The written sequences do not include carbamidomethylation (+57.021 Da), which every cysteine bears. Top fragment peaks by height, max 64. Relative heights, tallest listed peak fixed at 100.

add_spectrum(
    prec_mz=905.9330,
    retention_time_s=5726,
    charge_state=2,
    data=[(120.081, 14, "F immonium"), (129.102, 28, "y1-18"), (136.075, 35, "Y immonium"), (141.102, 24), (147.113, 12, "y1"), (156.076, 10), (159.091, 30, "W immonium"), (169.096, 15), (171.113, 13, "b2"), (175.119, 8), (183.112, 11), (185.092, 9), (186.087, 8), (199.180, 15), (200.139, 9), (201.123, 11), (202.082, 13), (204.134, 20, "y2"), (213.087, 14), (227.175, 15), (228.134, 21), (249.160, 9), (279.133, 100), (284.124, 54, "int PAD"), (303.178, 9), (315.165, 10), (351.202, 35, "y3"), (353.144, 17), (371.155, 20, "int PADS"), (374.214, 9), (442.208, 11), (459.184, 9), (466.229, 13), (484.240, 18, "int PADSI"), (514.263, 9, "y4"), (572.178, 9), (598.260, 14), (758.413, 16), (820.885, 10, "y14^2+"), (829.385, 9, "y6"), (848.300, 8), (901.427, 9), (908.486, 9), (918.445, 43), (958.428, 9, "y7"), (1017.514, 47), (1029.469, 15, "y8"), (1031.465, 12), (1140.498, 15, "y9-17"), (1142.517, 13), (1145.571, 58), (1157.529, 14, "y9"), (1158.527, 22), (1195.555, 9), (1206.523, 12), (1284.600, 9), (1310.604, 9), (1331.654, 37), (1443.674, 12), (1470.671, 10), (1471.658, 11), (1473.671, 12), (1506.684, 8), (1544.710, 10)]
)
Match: VAPADSIQAEEWYFGK - high, 99%
PTMs: none
Molecular formula: C84H119N19O26
Explained intensity: 32%
Backbone bonds with an ion: 9 of 15
From protein: Tyrosine-protein kinase Yes (YES1, P07947)
Protein positions: 147-162
Organism: Homo sapiens
Measured neutral mass: 1809.851 Da
Order not shown by the fragments: V1-A2, P3-I7, E11-W12

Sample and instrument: The sample derives from Homo sapiens. The sample: strain: hTERT ipn02.3 2lambda Schwann cell line; material: cultured Schwann cells; genotype: NF2 knockout; clone: NF2 knockout clone 3; medium: DMEM with 10% fetal bovine serum; extract: multiplexed kinase inhibitor bead (MIB) enrichment. The peptides come from proteins digested with trypsin. The mass spectrometer used was Q Exactive HF, with HCD as the fragmentation method.